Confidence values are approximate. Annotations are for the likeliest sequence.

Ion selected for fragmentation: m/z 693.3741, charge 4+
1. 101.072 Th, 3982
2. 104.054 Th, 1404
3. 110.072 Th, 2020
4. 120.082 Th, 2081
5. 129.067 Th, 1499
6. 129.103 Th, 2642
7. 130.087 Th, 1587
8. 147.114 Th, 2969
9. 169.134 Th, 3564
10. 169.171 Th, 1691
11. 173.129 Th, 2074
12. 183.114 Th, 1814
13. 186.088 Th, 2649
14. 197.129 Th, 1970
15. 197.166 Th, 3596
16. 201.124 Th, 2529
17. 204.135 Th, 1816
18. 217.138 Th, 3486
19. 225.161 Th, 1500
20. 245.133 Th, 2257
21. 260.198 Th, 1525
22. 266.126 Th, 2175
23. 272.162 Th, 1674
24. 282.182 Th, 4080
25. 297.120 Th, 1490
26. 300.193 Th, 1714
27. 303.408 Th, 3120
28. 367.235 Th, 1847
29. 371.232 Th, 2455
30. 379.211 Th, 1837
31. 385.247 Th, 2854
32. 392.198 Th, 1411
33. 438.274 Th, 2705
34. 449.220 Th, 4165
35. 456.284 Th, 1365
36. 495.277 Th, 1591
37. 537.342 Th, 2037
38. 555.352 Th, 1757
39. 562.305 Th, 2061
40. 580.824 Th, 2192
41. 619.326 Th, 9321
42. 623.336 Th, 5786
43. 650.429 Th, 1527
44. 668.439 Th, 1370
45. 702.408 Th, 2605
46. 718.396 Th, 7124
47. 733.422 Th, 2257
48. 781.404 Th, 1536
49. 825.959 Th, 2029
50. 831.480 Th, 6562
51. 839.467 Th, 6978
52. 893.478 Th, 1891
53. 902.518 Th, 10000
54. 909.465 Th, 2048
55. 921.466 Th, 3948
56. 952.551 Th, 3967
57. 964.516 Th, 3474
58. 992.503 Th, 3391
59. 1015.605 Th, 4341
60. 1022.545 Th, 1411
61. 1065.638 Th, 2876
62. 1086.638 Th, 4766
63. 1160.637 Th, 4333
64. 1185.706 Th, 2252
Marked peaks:
- y1, 147.114
- y2, 260.198
- y6, 702.408
- y7, 839.467
- y8, 952.551
- y9, 1065.638
- y13 2+, 733.422
- y15 2+, 825.959
- b2, 245.133
- b4, 495.277
- b5, 623.336
- b9, 921.466
- b10, 992.503
- y1-H2O, 129.103
- y1-NH3, 130.087
- a2, 217.138
- GGA internal, 186.088
- IHQ internal, 379.211
- immonium Q, 101.072
- immonium M, 104.054
- immonium H, 110.072
Proposed sequence: IMIHQPSGGAQGQATDILIHAEEIIK (confidence 99%)
Formula: C121H200N34O38S
Error: +6.8 ppm
Likely co-fragmented peptide: VTVALALVGIGGMGK/2 at m/z 693.42, with b2 201.124, y2 204.135, b3 300.193, b4 371.232, y4 392.198, y5 449.220, b6 555.352, y6 562.305, y7 619.326, b7 668.439, y8 718.396, y9 831.480, y10 902.518, y11 1015.605, y12 1086.638, y13 1185.706

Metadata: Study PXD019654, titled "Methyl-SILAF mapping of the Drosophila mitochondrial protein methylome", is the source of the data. Organism of origin: Drosophila melanogaster. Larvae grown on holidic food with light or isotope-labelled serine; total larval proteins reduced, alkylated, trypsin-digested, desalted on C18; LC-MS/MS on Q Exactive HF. Enzyme: trypsin. Fragmentation | HCD.